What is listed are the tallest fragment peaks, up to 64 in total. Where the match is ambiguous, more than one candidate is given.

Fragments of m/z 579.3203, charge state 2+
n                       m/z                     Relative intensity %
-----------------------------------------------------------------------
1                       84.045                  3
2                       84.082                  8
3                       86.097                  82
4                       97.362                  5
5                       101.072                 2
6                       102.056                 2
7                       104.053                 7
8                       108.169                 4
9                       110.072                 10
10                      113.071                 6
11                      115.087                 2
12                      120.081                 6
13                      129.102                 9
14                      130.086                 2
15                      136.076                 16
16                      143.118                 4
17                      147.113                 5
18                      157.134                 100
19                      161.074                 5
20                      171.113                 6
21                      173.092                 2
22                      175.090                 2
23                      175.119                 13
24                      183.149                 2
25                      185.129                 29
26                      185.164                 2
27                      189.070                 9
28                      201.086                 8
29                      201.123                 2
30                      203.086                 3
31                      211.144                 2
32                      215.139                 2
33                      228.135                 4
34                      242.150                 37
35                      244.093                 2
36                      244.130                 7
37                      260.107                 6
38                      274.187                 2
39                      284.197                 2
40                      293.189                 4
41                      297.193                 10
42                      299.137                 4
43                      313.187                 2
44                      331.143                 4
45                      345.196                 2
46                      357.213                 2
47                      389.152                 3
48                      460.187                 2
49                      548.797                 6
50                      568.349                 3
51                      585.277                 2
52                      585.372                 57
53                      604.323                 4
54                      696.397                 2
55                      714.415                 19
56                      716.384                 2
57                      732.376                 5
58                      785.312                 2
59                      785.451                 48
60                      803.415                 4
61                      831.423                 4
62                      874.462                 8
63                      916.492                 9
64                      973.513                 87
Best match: AIGMAEPTIVR
Reliability: firm, 99%
Runners-up: none in contention
Modifications: none
Formula: C50H88N14O15S
Theoretical neutral mass: 1156.6274 Da
Share of listed intensity explained: 76%
Backbone bonds with an ion: 7 of 10
Species: Paracoccus denitrificans
Stretches of unproven order: A1-I2, P7-I9
Annotated peaks:
84.045	imm(E-H2O)
86.097	imm(L/I)
102.056	imm(E)
104.053	imm(M)
157.134	a2+
161.074	internal GM-CO
173.092	internal AE-CO
175.090	internal MA-CO
175.119	y1+
185.129	b2+
189.070	internal GM
201.086	internal AE
203.086	internal MA
215.139	internal TI
242.150	b3+
260.107	internal GMA
274.187	y2+
293.189	y5++
389.152	internal GMAE
568.349	y5-NH3+
585.372	y5+
696.397	y6-H2O+
714.415	y6+
785.451	y7+
916.492	y8+
973.513	y9+
Further peaks fit a co-eluting peptide: IGIAAQAVGMAR, 2+, precursor 579.33. Ions: b2+ 171.113, b3+ 284.197, y6+ 604.323, y8+ 803.415, y9+ 874.462

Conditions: Species: Paracoccus denitrificans SD1. Recorded for this sample: material: cells. Proteolytic enzyme: trypsin. Fragment spectra were generated by HCD and measured on Orbitrap Exploris 480.